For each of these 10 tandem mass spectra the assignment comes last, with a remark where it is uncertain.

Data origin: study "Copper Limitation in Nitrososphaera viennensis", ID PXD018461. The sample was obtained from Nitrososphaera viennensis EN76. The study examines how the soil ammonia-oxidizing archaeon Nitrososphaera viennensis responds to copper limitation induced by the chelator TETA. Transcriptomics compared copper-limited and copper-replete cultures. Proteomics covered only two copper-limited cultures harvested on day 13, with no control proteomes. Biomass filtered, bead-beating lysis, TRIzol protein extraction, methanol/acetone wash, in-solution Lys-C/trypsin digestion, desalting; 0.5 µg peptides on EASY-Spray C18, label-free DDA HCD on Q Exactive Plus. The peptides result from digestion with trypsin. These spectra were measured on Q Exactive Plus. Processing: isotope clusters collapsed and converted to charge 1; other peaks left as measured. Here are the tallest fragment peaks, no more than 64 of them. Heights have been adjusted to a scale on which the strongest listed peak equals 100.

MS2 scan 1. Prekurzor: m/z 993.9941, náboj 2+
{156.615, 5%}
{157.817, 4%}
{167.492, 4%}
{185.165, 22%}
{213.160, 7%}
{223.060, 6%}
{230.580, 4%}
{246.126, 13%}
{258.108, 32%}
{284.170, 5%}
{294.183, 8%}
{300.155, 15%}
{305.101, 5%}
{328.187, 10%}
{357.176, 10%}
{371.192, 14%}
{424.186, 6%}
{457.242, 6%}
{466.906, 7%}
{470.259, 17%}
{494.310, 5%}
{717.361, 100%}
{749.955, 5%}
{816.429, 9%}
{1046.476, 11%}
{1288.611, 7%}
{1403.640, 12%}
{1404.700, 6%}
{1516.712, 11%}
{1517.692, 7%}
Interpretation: VLDAALDEIDDVPYYFK with an M+1 precursor
Confidence: high, 99%
Residues the ladder does not order: V1-L2, E8-I9, P13-Y14, F16-K17
Ions assigned:
| m/z | ion |
|---|---|
| 294.183 | y2 |
| 457.242 | y3 |
| 717.361 | y5 |
| 816.429 | y6 |
| 1046.476 | y8 |
| 1288.611 | y10 |
| 1403.640 | y11 |
| 1516.712 | y12 |
| 213.160 | b2 |
| 328.187 | b3 |
| 470.259 | b5 |
| 185.165 | a2 |
| 258.108 | int(DAA) |
| 300.155 | int(LDA) |
| 371.192 | int(LDAA) |
| 424.186 | int(PYY) |

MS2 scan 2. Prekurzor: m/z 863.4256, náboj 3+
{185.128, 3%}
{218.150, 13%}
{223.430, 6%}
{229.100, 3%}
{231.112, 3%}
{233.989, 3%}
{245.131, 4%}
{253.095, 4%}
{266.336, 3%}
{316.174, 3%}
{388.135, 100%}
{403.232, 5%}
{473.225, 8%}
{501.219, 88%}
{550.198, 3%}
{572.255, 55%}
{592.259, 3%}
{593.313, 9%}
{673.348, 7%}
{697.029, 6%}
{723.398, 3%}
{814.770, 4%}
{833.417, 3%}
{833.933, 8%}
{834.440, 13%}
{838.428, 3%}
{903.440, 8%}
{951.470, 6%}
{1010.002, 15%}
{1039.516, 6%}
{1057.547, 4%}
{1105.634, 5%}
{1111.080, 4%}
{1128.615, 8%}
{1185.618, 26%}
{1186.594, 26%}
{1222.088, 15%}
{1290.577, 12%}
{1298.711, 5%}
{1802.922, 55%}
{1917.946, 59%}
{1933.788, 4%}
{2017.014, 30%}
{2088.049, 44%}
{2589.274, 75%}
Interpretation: C(+39.99)LMLAVDHGYFLGPTERLENAAK
Confidence: low, 60%
Ions assigned:
| m/z | ion |
|---|---|
| 218.150 | y2 |
| 403.232 | y4 |
| 1128.615 | y10 |
| 1185.618 | y11 |
| 593.313 | y11^2 |
| 1298.711 | y12 |
| 723.398 | y13^2 |
| 1802.922 | y16 |
| 1917.946 | y17 |
| 2017.014 | y18 |
| 2088.049 | y19 |
| 388.135 | b3 |
| 501.219 | b4 |
| 572.255 | b5 |
| 1290.577 | b11 |
| 229.100 | a2 |
| 473.225 | a4 |
| 185.128 | int(LA) |
| 245.131 | int(LM) |
| 253.095 | int(DH) |

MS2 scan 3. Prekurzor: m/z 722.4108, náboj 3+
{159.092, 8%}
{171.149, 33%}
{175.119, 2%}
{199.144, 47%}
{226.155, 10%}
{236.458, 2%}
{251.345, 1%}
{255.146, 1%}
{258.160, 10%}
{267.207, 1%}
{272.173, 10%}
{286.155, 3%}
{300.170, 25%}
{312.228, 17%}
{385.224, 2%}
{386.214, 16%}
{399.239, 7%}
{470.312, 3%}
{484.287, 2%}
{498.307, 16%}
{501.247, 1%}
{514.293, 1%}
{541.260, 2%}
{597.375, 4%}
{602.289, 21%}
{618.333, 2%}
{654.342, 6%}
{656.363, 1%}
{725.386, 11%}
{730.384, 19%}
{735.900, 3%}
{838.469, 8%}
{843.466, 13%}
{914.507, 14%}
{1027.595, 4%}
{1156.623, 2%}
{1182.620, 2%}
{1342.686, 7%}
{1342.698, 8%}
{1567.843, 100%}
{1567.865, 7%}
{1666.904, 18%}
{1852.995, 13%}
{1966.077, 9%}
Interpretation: VVIWVPKGEELAIKTDNPR with an M+1 precursor
Confidence: high, 99%
Residues the ladder does not order: G8-E9
Ions assigned:
| m/z | ion |
|---|---|
| 175.119 | y1 |
| 272.173 | y2 |
| 386.214 | y3 |
| 501.247 | y4 |
| 602.289 | y5 |
| 730.384 | y6 |
| 843.466 | y7 |
| 914.507 | y8 |
| 1027.595 | y9 |
| 514.293 | y9^2 |
| 1156.623 | y10 |
| 1342.698 | y12 |
| 735.900 | y13^2 |
| 1567.843 | y14 |
| 1666.904 | y15 |
| 1852.995 | y16 |
| 618.333 | y16^3 |
| 1966.077 | y17 |
| 199.144 | b2 |
| 312.228 | b3 |
| 498.307 | b4 |
| 597.375 | b5 |
| 255.146 | y2-17 |
| 171.149 | a2 |
| 470.312 | a4 |
| 226.155 | int(PK) |
| 258.160 | int(WV-28) |
| 286.155 | int(WV) |
| 300.170 | int(IW) |
| 399.239 | int(VIW) |
| 541.260 | int(PKGEE) |
| 654.342 | int(PKGEEL) |
| 159.092 | Imm-W |

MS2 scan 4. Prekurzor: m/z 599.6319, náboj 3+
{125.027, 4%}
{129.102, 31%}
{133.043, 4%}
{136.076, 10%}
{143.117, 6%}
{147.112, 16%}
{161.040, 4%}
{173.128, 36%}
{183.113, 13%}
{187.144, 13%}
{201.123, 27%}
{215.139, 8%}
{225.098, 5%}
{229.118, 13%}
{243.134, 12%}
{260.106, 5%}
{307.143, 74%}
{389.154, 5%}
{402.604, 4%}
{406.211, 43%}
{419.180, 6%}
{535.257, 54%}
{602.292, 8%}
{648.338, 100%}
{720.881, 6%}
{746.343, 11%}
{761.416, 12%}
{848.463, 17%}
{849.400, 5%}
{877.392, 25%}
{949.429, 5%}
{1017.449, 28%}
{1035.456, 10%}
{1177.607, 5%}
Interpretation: TLSHYSGMASILEVC(+57.02)K with an M+1 precursor
Confidence: high, 99%
Residues the ladder does not order: T1-L2, S3-Y5, S6-G7
Ions assigned:
| m/z | ion |
|---|---|
| 147.112 | y1 |
| 307.143 | y2 |
| 406.211 | y3 |
| 535.257 | y4 |
| 648.338 | y5 |
| 761.416 | y6 |
| 848.463 | y7 |
| 215.139 | b2 |
| 602.292 | b5 |
| 746.343 | b7 |
| 877.392 | b8 |
| 1035.456 | b10 |
| 129.102 | y1-18 |
| 1017.449 | b10-18 |
| 187.144 | a2 |
| 173.128 | int(LS-28) |
| 183.113 | int(LS-18) |
| 201.123 | int(LS) |
| 225.098 | int(SH) |
| 229.118 | int(EV) |
| 243.134 | int(LE) |
| 260.106 | int(VC(+57.02)) |
| 133.043 | Imm-C(cam) |
| 136.076 | Imm-Y |

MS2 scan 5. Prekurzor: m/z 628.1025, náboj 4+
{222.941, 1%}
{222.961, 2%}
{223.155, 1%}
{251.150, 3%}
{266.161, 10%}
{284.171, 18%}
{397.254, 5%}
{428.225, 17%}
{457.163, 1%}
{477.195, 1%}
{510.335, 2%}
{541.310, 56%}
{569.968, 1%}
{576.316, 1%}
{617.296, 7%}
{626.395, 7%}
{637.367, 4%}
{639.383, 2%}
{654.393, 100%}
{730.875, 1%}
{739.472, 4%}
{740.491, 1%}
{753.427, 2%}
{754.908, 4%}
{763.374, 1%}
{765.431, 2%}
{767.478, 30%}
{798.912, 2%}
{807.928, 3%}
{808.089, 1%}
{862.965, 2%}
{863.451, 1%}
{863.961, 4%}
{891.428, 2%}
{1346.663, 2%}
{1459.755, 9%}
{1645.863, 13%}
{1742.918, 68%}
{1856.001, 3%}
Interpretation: (+43.01)-RLDLIIPHERLEEVNEILHK
Confidence: fairly high, 85%
Residues the ladder does not order: R1-D3, E9-V14, H19-K20
Ions assigned:
| m/z | ion |
|---|---|
| 284.171 | y2 |
| 397.254 | y3 |
| 510.335 | y4 |
| 639.383 | y5 |
| 753.427 | y6 |
| 754.908 | y12^2 |
| 1645.863 | y13 |
| 1742.918 | y14 |
| 1856.001 | y15 |
| 428.225 | b3 |
| 541.310 | b4 |
| 654.393 | b5 |
| 767.478 | b6 |
| 266.161 | y2-18 |
| 862.965 | y14-18^2 |
| 863.451 | y14-17^2 |
| 637.367 | b5-17 |
| 626.395 | a5 |
| 223.155 | int(LH-28) |
| 251.150 | int(LH) |

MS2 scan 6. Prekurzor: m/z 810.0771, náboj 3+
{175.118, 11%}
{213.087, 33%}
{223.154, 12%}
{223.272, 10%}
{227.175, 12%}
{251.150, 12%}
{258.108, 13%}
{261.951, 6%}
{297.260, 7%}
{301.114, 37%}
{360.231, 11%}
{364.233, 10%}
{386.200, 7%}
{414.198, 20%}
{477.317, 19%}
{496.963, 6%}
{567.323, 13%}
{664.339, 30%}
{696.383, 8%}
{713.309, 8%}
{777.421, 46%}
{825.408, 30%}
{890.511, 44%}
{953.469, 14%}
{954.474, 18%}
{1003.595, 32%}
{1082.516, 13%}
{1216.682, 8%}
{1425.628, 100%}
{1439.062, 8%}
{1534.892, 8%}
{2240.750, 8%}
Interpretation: (+43.01)-AADIIHILIPDMEQEETYKR
Confidence: fairly high, 85%
Residues the ladder does not order: A1-D3, I5-H6, P10-M12, T17-K19
Ions assigned:
| m/z | ion |
|---|---|
| 175.118 | y1 |
| 567.323 | y4 |
| 825.408 | y6 |
| 953.469 | y7 |
| 1082.516 | y8 |
| 1425.628 | y11 |
| 713.309 | y11^2 |
| 301.114 | b3 |
| 414.198 | b4 |
| 664.339 | b6 |
| 777.421 | b7 |
| 890.511 | b8 |
| 1003.595 | b9 |
| 386.200 | a4 |
| 213.087 | int(PD) |
| 223.154 | int(IH-28) |
| 227.175 | int(II) |
| 251.150 | int(IH) |
| 258.108 | int(EQ) |
| 364.233 | int(IIH) |
| 477.317 | int(IIHI) |

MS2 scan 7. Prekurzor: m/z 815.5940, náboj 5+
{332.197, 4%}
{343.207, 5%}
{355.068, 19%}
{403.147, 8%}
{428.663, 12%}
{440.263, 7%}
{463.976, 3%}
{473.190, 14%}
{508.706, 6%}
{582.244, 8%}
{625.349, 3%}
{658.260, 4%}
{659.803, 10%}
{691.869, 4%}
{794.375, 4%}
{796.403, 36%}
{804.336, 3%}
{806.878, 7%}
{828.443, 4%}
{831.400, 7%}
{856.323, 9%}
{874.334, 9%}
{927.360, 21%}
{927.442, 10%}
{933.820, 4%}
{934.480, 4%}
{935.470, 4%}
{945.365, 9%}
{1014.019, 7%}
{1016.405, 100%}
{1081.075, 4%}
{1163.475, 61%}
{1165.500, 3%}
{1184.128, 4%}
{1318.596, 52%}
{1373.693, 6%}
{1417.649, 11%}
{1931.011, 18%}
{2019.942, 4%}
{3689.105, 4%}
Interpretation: HNFSGDESAAFLANMDTLKIHLMLVGGNYMGNHELAR
Confidence: fairly high, 90%
Residues the ladder does not order: H1-D6, E7-S8, L12-D16, T17-L22, M23-L24, G26-Y29, G31-N32, H33-R37
Ions assigned:
| m/z | ion |
|---|---|
| 625.349 | y5 |
| 796.403 | y7 |
| 927.442 | y8 |
| 1318.596 | y12 |
| 659.803 | y12^2 |
| 1417.649 | y13 |
| 831.400 | y15^2 |
| 1184.128 | y21^2 |
| 658.260 | b6 |
| 874.334 | b8 |
| 945.365 | b9 |
| 473.190 | b9^2 |
| 1016.405 | b10 |
| 508.706 | b10^2 |
| 1163.475 | b11 |
| 582.244 | b11^2 |
| 856.323 | b8-18 |
| 428.663 | b8-18^2 |
| 927.360 | b9-18 |
| 332.197 | int(AFL) |
| 403.147 | int(DESA) |

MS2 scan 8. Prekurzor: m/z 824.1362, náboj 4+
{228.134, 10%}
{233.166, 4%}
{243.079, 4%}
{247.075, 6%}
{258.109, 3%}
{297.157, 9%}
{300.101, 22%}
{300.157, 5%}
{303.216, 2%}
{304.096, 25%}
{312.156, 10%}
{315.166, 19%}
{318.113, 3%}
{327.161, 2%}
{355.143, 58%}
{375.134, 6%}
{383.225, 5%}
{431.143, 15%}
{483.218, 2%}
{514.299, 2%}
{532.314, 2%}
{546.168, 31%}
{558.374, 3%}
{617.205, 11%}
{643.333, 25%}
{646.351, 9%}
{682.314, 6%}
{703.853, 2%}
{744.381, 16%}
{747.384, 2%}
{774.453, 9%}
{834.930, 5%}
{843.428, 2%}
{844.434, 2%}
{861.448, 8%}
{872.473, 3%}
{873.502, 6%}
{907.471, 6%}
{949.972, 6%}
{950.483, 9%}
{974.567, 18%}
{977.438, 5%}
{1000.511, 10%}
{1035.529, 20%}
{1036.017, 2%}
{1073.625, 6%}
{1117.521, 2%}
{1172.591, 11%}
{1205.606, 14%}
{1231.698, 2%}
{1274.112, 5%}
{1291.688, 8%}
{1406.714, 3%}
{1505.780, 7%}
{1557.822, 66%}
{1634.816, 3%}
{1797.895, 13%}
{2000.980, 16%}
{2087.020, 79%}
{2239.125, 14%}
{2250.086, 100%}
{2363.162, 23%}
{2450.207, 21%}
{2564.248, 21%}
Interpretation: C(+39.99)VGMDALNSLYSTTYEVDQKYKTPYHAR
Confidence: medium, 75%
Ions assigned:
| m/z | ion |
|---|---|
| 643.333 | y5 |
| 744.381 | y6 |
| 872.473 | y7 |
| 1035.529 | y8 |
| 1291.688 | y10 |
| 646.351 | y10^2 |
| 1406.714 | y11 |
| 703.853 | y11^2 |
| 1505.780 | y12 |
| 1634.816 | y13 |
| 1797.895 | y14 |
| 949.972 | y15^2 |
| 1000.511 | y16^2 |
| 2087.020 | y17 |
| 2250.086 | y18 |
| 2363.162 | y19 |
| 2450.207 | y20 |
| 2564.248 | y21 |
| 243.079 | b2 |
| 300.101 | b3 |
| 431.143 | b4 |
| 546.168 | b5 |
| 617.205 | b6 |
| 1274.112 | y21-17^2 |
| 228.134 | int(LN) |
| 247.075 | int(MD) |
| 297.157 | int(LNS-18) |
| 300.157 | int(DAL) |
| 304.096 | int(GMD) |
| 315.166 | int(LNS) |
| 318.113 | int(MDA) |
| 375.134 | int(GMDA) |

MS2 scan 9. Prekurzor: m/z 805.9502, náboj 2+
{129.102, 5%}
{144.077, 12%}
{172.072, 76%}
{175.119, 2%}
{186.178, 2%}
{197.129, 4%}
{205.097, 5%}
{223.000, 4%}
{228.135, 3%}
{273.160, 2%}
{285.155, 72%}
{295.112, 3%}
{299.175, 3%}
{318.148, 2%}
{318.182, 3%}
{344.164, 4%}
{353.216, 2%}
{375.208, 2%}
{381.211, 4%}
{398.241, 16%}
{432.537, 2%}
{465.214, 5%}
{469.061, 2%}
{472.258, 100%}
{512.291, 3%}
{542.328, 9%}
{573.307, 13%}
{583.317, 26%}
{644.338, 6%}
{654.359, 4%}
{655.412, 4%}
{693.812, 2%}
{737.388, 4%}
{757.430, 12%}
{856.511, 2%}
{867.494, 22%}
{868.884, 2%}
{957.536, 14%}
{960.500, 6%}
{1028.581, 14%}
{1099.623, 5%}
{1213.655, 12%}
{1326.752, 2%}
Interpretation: (+43.01)-QLLNAATVIATPPMK
Confidence: fairly high, 90%
Residues the ladder does not order: P13-K15
Ions assigned:
| m/z | ion |
|---|---|
| 375.208 | y3 |
| 472.258 | y4 |
| 573.307 | y5 |
| 644.338 | y6 |
| 757.430 | y7 |
| 856.511 | y8 |
| 957.536 | y9 |
| 1028.581 | y10 |
| 1099.623 | y11 |
| 1213.655 | y12 |
| 1326.752 | y13 |
| 172.072 | b1 |
| 285.155 | b2 |
| 398.241 | b3 |
| 512.291 | b4 |
| 583.317 | b5 |
| 654.359 | b6 |
| 129.102 | y1-18 |
| 381.211 | b3-17 |
| 737.388 | b7-18 |
| 144.077 | a1 |
| 228.135 | int(LN) |

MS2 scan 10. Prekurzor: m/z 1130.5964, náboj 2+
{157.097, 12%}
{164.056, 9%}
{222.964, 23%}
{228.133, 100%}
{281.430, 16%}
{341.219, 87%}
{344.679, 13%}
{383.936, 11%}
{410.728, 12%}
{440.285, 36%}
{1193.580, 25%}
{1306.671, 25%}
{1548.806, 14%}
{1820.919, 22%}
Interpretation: (+43.01)-IALVNSALEIEKTEMSAEIR
Confidence: low, 40%
Ions assigned:
| m/z | ion |
|---|---|
| 1193.580 | y10 |
| 1306.671 | y11 |
| 1548.806 | y13 |
| 1820.919 | y16 |
| 157.097 | b1 |
| 228.133 | b2 |
| 341.219 | b3 |
| 440.285 | b4 |